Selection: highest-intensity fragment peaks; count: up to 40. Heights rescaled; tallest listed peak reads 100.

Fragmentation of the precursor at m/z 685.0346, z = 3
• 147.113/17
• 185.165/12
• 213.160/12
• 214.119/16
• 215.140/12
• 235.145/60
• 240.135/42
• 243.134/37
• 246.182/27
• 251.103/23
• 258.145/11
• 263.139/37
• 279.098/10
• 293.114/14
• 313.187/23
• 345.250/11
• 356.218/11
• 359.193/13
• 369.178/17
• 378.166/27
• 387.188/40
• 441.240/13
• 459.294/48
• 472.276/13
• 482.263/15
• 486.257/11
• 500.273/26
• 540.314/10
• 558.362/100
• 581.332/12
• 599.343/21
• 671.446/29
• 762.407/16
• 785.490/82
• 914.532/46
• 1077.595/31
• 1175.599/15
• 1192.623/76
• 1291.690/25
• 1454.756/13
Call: GSLEIVYVDYENIVNVVK [confident]
Modified residues: none
Precursor mass error: +2.0 ppm
Matched intensity: 97%
Bonds covered: 15 of 17
Protein: Pyruvate kinase (Pyk, O62619)
Observed mass: 2052.082 Da
Order not shown by the fragments: G1-L3
What each peak is:
147.113: y1
185.165: int IV-CO
213.160: int IV
214.119: int VN
215.140: int LE-CO
235.145: int VY-CO
240.135: b3-H2O
243.134: int LE
246.182: y2
251.103: int DY-CO
258.145: b3
263.139: int VY
279.098: int DY
293.114: int YE
313.187: int VNV
345.250: y3
356.218: int LEI
359.193: a4
369.178: b4-H2O
378.166: int YVD
387.188: b4
459.294: y4
472.276: a5
482.263: b5-H2O
500.273: b5
558.362: y5
581.332: b6-H2O
599.343: b6
671.446: y6
762.407: b7
785.490: y7
914.532: y8
1077.595: y9
1175.599: y10-NH3
1192.623: y10
1291.690: y11
1454.756: y12

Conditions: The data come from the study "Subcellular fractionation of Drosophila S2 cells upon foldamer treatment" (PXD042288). This one is from Drosophila melanogaster. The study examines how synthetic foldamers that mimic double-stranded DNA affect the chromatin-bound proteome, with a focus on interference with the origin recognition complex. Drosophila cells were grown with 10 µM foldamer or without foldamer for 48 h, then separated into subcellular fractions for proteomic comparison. The sample: material: cultured cells; medium: Schneider's Drosophila medium; time: 48 h. The peptides result from digestion with trypsin. How were the spectra acquired? On Q Exactive HF, using HCD.